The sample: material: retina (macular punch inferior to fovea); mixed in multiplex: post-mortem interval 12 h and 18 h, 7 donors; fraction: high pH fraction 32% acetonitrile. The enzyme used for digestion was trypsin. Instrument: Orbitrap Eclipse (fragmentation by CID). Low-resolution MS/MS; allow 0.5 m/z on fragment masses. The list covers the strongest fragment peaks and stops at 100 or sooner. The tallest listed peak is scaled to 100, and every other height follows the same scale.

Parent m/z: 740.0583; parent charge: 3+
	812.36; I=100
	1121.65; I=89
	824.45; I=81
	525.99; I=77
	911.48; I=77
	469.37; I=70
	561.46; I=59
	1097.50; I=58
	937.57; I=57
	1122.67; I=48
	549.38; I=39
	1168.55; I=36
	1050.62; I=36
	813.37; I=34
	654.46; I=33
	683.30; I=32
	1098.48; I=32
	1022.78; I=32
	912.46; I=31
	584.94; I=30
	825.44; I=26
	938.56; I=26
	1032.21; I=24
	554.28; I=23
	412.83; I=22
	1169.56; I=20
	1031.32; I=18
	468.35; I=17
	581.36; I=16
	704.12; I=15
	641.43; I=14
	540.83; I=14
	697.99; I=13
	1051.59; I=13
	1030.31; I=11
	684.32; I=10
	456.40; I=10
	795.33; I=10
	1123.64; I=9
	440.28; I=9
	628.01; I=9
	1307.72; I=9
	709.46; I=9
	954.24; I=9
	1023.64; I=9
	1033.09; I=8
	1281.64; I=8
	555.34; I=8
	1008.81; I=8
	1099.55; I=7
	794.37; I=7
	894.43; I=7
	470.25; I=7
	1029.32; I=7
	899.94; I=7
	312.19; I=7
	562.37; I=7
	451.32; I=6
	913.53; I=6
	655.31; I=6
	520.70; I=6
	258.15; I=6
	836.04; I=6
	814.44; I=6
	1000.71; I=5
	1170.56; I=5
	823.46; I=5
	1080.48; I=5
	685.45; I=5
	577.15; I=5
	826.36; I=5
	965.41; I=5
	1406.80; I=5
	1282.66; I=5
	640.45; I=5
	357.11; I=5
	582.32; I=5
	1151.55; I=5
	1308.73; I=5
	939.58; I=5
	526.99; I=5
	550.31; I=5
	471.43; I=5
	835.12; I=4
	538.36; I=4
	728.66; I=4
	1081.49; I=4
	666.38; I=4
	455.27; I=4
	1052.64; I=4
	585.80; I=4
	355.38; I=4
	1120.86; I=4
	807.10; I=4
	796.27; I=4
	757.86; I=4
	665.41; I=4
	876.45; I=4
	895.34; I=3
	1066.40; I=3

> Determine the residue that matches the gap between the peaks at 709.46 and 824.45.
The difference is 114.99, which corresponds to aspartate (D), residue mass 115.03.

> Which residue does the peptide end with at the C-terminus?
That is arginine (R).

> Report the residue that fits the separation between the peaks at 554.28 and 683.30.
Observed 129.02, residue mass 129.04, matched to glutamate (E).

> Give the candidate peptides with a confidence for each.
(tmtpro)-YLQDLLAWVEENQHR
P(correct): 99%

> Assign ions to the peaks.
| m/z | ion |
|---|---|
| 312.19 | y2 |
| 440.28 | y3 |
| 554.28 | y4 |
| 683.30 | y5 |
| 812.36 | y6 |
| 911.48 | y7 |
| 456.40 | y7++ |
| 1097.50 | y8 |
| 549.38 | y8++ |
| 1168.55 | y9 |
| 584.94 | y9++ |
| 1281.64 | y10 |
| 641.43 | y10++ |
| 697.99 | y11++ |
| 468.35 | b1 |
| 581.36 | b2 |
| 709.46 | b3 |
| 824.45 | b4 |
| 412.83 | b4++ |
| 937.57 | b5 |
| 469.37 | b5++ |
| 1050.62 | b6 |
| 525.99 | b6++ |
| 1121.65 | b7 |
| 561.46 | b7++ |
| 1307.72 | b8 |
| 654.46 | b8++ |
| 1406.80 | b9 |
| 704.12 | b9++ |
| 954.24 | b13++ |
| 1022.78 | b14++ |
| 665.41 | y5-H2O |
| 794.37 | y6-H2O |
| 795.33 | y6-NH3 |
| 894.43 | y7-NH3 |
| 1080.48 | y8-NH3 |
| 1151.55 | y9-NH3 |
| 555.34 | y4 iso1 |
| 582.32 | b2 iso1 |
| 684.32 | y5 iso1 |
| 796.27 | y6-NH3 iso1 |
| 813.37 | y6 iso1 |
| 825.44 | b4 iso1 |
| 895.34 | y7-NH3 iso1 |
| 912.46 | y7 iso1 |
| 938.56 | b5 iso1 |
| 1051.59 | b6 iso1 |
| 1081.49 | y8-NH3 iso1 |
| 1098.48 | y8 iso1 |
| 1122.67 | b7 iso1 |
| 1169.56 | y9 iso1 |
| 1282.66 | y10 iso1 |
| 1308.73 | b8 iso1 |

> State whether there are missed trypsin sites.
None present.